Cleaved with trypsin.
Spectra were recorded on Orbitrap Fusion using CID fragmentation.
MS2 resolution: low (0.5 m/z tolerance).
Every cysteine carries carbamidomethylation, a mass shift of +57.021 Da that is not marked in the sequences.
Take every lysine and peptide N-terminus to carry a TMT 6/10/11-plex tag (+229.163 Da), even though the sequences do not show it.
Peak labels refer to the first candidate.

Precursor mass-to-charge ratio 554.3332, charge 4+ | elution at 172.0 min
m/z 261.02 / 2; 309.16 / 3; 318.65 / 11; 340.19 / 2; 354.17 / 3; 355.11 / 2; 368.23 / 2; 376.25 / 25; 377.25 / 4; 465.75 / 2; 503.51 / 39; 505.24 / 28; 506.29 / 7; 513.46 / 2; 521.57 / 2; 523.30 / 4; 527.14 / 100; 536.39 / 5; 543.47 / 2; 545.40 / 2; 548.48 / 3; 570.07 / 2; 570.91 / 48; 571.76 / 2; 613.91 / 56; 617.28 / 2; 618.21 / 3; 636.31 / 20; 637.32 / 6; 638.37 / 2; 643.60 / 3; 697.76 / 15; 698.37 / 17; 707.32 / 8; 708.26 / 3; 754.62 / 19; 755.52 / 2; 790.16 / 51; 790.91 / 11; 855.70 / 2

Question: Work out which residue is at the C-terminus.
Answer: Lysine (K).

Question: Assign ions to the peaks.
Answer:
318.65,y3++
354.17,y4++
376.25,y1
377.25,y1 M+1
505.24,y2
506.29,y2 M+1
548.48,b8++
618.21,y3-H2O
636.31,y3
698.37,b11++
707.32,y4
708.26,y4 M+1
754.62,b12++
790.16,b13++
855.70,b14++

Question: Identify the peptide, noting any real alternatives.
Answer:
1. RPVVLFGPIADIAMEK (confidence 0.99)

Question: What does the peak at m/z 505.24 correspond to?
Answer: What appears at m/z 505.24 is y2, namely the last 2 residues (EK), charge 1+.

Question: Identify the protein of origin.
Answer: Tight junction protein 2 (TJP2, Q9UDY2), residues 731 to 746.

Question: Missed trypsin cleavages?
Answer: Missed cleavages: none.

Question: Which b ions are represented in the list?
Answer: b8, b11, b12, b13 and b14.